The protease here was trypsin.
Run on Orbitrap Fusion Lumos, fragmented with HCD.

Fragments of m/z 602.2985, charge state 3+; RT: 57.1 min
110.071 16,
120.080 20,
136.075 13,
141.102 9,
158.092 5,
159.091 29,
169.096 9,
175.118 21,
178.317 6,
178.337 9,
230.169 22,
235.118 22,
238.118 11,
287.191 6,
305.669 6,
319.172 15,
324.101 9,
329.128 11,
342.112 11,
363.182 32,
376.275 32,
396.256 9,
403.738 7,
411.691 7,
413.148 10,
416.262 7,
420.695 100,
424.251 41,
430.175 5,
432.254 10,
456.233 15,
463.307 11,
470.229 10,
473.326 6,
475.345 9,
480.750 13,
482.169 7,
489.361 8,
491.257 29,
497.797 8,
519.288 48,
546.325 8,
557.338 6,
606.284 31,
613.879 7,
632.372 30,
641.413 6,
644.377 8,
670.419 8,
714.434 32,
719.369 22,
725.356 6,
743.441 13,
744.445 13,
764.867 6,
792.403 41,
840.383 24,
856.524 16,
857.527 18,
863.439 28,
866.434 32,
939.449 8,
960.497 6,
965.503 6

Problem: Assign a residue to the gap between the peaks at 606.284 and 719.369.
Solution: Taking the difference yields 113.085, in agreement with leucine or isoleucine (L/I), residue mass 113.084.

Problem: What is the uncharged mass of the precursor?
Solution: It comes to 1803.874 Da, via (m/z − 1.00728) × 3.

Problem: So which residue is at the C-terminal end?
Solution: R, arginine.

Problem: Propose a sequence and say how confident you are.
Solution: [+229.1629]-GHWDDVFLDSTQR - confident

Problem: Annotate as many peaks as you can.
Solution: imm(H) = 110.07, imm(F) = 120.08, y1-NH3 = 158.09, imm(W) = 159.09, y1 = 175.12, whole tag = 230.17, b1 = 287.19, b3++ = 305.67, b4++ = 363.18, a2 = 396.26, b5-H2O++ = 411.69, b5++ = 420.70, b2 = 424.25, b6++ = 470.23, y4 = 491.26, y5 = 606.28, y6 = 719.37, b4 = 725.36, b5 = 840.38, y7 = 866.43, b6 = 939.45, y8 = 965.50

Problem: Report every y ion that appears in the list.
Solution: y1, y4, y5, y6, y7 and y8.